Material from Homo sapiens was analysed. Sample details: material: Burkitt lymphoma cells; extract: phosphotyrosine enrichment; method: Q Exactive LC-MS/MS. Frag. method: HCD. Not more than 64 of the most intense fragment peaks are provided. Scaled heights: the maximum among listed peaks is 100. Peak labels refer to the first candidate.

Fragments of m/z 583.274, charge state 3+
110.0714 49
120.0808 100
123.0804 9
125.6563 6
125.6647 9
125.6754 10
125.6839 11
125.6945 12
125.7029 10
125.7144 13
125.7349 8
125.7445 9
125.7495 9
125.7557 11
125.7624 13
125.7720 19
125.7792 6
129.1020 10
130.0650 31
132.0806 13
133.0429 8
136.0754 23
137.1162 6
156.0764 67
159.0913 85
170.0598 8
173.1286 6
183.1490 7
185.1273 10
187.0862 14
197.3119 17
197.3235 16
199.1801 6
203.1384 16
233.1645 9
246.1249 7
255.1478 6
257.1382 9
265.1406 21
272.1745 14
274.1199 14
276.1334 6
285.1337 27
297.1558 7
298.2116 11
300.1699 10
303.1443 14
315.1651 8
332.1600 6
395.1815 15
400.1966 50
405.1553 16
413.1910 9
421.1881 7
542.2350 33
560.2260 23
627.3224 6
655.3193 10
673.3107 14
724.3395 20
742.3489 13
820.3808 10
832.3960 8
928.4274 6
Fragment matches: 110.0714 = imm(H), 120.0808 = imm(F), 133.0429 = imm(C(cam)), 156.0764 = y1, 159.0913 = imm(W), 246.1249 = internal SW-CO, 257.1382 = a2, 274.1199 = internal SW, 276.1334 = internal FQ, 285.1337 = b2, 303.1443 = y2, 395.1815 = b3-H2O, 400.1966 = y3, 405.1553 = internal C(+57.02)PF, 413.1910 = b3, 421.1881 = internal SWF, 542.2350 = b4, 560.2260 = y4, 627.3224 = a5, 655.3193 = b5, 673.3107 = y5, 724.3395 = b6-H2O, 742.3489 = b6, 820.3808 = y6, 928.4274 = b7
Proposed peptide: HFQEISWFLC(+57.02)PFH
How sure: 99%
Mods: carbamidomethylation on C10
Backbone bonds with an ion: 11 of 12
Protein's organism: Homo sapiens
Measured neutral mass: 1746.800 Da
Residues the ladder does not order: H1-F2